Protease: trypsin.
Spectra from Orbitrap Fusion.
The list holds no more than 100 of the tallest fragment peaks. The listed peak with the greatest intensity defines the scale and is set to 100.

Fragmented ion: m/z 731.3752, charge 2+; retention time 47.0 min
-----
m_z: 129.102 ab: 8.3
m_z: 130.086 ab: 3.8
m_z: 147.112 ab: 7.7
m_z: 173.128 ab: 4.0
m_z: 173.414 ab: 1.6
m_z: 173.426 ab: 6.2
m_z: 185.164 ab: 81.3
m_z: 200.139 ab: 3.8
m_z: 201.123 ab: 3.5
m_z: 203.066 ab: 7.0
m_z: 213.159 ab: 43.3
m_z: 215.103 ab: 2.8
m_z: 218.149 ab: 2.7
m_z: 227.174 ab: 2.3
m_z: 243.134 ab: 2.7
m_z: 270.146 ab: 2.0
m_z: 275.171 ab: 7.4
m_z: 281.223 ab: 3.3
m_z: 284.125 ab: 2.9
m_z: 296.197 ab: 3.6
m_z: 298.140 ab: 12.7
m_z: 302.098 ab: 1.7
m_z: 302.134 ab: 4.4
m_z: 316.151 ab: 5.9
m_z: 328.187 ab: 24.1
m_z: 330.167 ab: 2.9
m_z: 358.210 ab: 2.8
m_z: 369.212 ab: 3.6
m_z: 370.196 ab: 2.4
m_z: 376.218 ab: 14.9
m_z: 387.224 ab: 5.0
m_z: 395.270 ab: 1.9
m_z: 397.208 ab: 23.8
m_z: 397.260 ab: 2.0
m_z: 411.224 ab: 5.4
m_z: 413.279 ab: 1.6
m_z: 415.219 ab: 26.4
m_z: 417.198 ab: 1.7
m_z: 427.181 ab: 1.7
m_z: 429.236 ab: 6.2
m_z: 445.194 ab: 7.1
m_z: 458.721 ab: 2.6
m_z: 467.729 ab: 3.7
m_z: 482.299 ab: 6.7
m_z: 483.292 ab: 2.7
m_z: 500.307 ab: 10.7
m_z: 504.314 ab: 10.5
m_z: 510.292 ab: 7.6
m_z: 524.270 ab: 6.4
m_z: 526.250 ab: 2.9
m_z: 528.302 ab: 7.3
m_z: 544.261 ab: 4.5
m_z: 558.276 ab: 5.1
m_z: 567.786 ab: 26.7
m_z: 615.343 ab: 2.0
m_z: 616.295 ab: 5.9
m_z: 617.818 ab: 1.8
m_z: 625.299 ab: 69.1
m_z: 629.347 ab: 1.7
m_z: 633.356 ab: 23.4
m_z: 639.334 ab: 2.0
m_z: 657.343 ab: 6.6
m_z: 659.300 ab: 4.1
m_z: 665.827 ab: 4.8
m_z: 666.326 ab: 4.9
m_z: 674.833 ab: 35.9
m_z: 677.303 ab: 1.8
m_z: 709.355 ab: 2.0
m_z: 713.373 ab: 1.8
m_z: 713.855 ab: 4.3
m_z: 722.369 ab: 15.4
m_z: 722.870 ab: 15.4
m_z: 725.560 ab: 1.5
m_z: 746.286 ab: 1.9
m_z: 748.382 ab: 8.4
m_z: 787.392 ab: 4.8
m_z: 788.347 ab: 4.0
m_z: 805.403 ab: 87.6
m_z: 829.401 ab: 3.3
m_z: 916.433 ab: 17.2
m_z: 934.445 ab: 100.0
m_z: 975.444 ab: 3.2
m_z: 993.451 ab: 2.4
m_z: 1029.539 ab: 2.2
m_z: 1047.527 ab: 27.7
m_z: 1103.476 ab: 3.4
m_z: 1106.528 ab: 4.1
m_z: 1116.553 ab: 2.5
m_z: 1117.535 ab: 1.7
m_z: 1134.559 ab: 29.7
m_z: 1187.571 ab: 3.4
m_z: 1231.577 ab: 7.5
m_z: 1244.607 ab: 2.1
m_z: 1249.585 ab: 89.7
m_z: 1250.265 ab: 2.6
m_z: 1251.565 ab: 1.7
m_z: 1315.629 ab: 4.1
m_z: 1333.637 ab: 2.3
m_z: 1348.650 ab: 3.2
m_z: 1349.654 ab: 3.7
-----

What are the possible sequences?
- IVDSLEGDEKTGAK (0.99)

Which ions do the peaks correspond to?
y9 (934.445), y12 (1249.585), y8 (805.403), a2 (185.164), y12^2 (625.299), b2 (213.159), y13^2 (674.833), y11 (1134.559), y10 (1047.527), y11^2 (567.786), b4 (415.219), b3 (328.187), b4-18 (397.208), y6 (633.356), y9-18 (916.433), precursor-17^2 (722.870), precursor-18^2 (722.369), y4 (376.218), int(DSL-18) (298.140), a5 (500.307), y5 (504.314), y7 (748.382), y1-18 (129.102), y1 (147.112), b5-18 (510.292), y12-18 (1231.577), y3 (275.171), b5 (528.302), int(DSLE) (445.194), int(DS) (203.066), b6 (657.343), y10^2 (524.270), y12-18^2 (616.295), int(DSL) (316.151), a4 (387.224), y13-17^2 (666.326), y8-18 (787.392), y13-18^2 (665.827), int(VDS) (302.134), b13 (1315.629), y1-17 (130.086), y2-18 (200.139), y9^2 (467.729), y13 M+1 (1349.654), y2-17 (201.123), b11 (1187.571), b8 (829.401), y13 (1348.650), int(VDS-18) (284.125), int(SLE) (330.167), y4-18 (358.210), int(VD) (215.103), y2 (218.149), int(LE) (243.134), y9-18^2 (458.721), y11-18 (1116.553), b12 (1244.607), b6-18 (639.334), y6-18 (615.343), a6 (629.347), int(EGD) (302.098), y11-17 (1117.535)

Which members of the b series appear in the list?
b2, b3, b4, b5, b6, b8, b11, b12 and b13.

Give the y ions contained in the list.
y1, y2, y3, y4, y5, y6, y7, y8, y9, y10, y11, y12 and y13.

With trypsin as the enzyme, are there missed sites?
The enzyme failed to cut after K10, giving a count of 1.

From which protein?
Chaperonin GroEL (groL, A0ABV1DBK4, Enterocloster hominis), residues 427 to 440.